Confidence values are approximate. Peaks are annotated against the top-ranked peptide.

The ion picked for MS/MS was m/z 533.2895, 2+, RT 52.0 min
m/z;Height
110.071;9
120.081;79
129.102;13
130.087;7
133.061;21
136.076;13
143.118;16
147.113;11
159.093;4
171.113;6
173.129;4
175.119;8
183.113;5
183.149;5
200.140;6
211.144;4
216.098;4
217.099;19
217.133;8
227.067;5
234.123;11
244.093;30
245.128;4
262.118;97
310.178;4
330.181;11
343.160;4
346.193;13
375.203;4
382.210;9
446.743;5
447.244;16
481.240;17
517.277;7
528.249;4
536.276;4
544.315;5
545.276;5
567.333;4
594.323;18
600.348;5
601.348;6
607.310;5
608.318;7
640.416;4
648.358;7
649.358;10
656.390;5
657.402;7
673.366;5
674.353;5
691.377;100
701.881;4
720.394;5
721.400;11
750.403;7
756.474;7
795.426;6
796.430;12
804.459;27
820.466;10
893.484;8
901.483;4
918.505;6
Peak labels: y1 at 147.113, y2 at 310.178, y4 at 481.240, y5 at 594.323, y6 at 691.377, y6 2+ at 346.193, y7 at 804.459, y8 at 918.505, b2 at 262.118, b3 at 375.203, y1-H2O at 129.102, y1-NH3 at 130.087, y6-NH3 at 674.353, y8-NH3 at 901.483, b5-H2O at 567.333, a2 at 234.123, internal LG-CO at 143.118, internal LG at 171.113, internal LP-CO at 183.149, internal LP at 211.144, internal PLGN at 382.210, internal PLGNY at 545.276, immonium F at 120.081, immonium Y at 136.076
Leading candidate: FNLPLGNYK, 99%
Theoretical neutral mass: 1064.5655 Da | Share of listed intensity explained: 61% | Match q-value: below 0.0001 | Organism: Mus musculus | Precursor neutral mass: 1064.564 Da | Order taken from the database: G6-N7

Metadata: Organisms in this study: Homo sapiens and Mus musculus. Conditions of this sample: strain: C57BL/6; material: cerebellum; genotype: Sacs knockout; extract: whole tissue lysate (8 M urea); method: Orbitrap Exploris 480. The proteins were cleaved with trypsin. For these spectra the fragmentation method was HCD.